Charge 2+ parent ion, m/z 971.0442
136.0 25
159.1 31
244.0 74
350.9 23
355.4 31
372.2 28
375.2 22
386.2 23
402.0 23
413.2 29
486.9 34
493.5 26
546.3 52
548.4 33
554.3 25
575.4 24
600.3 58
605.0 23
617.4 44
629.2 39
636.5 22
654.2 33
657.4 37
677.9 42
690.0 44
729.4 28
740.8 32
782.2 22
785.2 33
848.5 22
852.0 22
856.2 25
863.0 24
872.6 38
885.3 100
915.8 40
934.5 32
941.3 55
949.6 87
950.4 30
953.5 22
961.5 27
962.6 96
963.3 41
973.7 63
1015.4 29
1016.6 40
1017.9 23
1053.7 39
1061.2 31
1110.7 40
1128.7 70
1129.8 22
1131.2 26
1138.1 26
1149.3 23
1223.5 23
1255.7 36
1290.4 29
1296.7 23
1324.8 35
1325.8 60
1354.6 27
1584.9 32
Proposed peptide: [+43.0058]-EAIPIRYELPVASAQIK
Probability correct: 0.35
Next best: none of these (prob. 0.65)
Measured neutral mass: 1940.074 Da
Ions assigned: immonium Y (136.0); y5 (546.3); y6 (617.4); y16²⁺ (885.3); b8 (1015.4); b9 (1128.7); b9+i (1129.8); b11 (1324.8); y14 (1584.9)

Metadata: Sample species: Methylorubrum extorquens PA1. Conditions of this sample: strain: PA1; material: bacterial cells. Proteins were digested with trypsin. Setup: Orbitrap Fusion, HCD. Expect fragment mass errors of up to 0.5 m/z.